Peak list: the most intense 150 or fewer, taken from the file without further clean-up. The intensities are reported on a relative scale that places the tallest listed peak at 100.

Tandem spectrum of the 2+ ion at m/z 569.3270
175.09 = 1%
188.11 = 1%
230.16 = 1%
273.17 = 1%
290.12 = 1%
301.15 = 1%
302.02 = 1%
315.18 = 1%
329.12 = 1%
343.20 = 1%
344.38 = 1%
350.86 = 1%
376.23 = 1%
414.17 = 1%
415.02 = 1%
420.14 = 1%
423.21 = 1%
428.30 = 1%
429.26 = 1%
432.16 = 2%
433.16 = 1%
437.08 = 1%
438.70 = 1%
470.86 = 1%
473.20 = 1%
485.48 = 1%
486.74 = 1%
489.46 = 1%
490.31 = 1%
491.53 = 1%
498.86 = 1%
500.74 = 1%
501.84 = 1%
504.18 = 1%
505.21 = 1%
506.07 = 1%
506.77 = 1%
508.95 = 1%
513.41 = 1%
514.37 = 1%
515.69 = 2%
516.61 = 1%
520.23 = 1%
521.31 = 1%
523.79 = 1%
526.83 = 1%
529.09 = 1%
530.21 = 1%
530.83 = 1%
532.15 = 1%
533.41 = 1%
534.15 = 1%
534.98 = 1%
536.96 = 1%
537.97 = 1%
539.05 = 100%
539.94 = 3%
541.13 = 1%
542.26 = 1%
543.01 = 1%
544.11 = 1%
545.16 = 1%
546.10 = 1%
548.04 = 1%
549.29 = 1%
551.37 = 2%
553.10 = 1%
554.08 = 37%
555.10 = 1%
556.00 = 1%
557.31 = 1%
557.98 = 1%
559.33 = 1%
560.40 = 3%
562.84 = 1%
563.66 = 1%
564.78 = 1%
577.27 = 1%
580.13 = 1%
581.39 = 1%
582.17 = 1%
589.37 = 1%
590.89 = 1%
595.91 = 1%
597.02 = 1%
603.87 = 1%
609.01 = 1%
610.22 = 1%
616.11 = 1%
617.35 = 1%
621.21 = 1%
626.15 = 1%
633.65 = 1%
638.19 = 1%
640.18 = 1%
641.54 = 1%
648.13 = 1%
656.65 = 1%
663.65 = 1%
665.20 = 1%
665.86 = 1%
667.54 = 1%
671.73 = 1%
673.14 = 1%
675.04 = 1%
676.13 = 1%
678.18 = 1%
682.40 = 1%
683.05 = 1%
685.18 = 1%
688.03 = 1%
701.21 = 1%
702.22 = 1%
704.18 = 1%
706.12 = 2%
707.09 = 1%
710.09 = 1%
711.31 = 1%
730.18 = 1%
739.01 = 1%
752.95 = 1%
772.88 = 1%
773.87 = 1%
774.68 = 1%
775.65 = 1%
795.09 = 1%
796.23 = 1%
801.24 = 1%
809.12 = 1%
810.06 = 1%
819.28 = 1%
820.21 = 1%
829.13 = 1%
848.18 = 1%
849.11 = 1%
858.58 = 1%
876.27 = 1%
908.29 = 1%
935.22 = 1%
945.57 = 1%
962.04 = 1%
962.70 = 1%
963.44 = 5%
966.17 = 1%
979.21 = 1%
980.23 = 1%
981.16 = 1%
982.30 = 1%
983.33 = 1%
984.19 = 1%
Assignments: 706.12 = b4; 963.44 = b7; 560.40 = precursor-H2O++; 707.09 = b4 iso1
Proposed peptide: (+229.16)-LFSELGSR
Probability: 75%

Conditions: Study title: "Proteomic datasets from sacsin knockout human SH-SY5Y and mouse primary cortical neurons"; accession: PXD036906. The sample was obtained from Mus musculus. For digestion, trypsin was used. The fragmentation method was CID. MS2 resolution: low (0.5 m/z tolerance).